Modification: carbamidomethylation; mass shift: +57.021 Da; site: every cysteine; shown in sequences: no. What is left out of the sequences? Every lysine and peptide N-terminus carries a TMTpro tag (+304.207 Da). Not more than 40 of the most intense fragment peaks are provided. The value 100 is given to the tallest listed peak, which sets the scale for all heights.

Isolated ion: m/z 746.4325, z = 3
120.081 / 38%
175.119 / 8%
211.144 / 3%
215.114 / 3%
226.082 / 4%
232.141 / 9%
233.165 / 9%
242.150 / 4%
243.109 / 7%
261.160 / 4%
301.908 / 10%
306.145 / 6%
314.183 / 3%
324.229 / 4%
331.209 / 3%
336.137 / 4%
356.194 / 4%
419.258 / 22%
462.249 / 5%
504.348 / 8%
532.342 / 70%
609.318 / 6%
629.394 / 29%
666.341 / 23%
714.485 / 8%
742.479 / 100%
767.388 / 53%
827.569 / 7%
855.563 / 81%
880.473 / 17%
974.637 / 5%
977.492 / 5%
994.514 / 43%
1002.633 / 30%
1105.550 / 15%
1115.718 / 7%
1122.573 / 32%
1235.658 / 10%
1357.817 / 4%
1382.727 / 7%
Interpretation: NIPLLFLQNITGFMVGR
Reliability: 0.99
Modifications: only the fixed ones | Molecular formula: C98[13C]7H170N24[15N]2O25S | Monoisotopic mass: 2236.2727 Da | Bond coverage: 16 of 16 | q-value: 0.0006 | Precursor neutral mass: 2236.276 Da
Explained peaks:
* 120.081 = F immonium
* 175.119 = y1
* 211.144 = int IP
* 215.114 = y2-NH3
* 232.141 = y2
* 233.165 = int LF-CO
* 242.150 = int LQ
* 243.109 = int QN
* 261.160 = int LF
* 306.145 = int TGF
* 314.183 = y3-NH3
* 324.229 = int IPL
* 331.209 = y3
* 336.137 = int GFM
* 356.194 = int LQN
* 419.258 = b1
* 462.249 = y4
* 504.348 = a2
* 532.342 = b2
* 609.318 = y5
* 629.394 = b3
* 666.341 = y6
* 714.485 = a4
* 742.479 = b4
* 767.388 = y7
* 827.569 = a5
* 855.563 = b5
* 880.473 = y8
* 974.637 = a6
* 977.492 = y9-NH3
* 994.514 = y9
* 1002.633 = b6
* 1105.550 = y10-NH3
* 1115.718 = b7
* 1122.573 = y10
* 1235.658 = y11
* 1357.817 = b9
* 1382.727 = y12

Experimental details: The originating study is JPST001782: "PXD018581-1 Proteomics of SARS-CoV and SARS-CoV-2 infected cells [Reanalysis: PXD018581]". The peptides come from proteins digested with trypsin. The spectra were recorded on Q Exactive HF-X.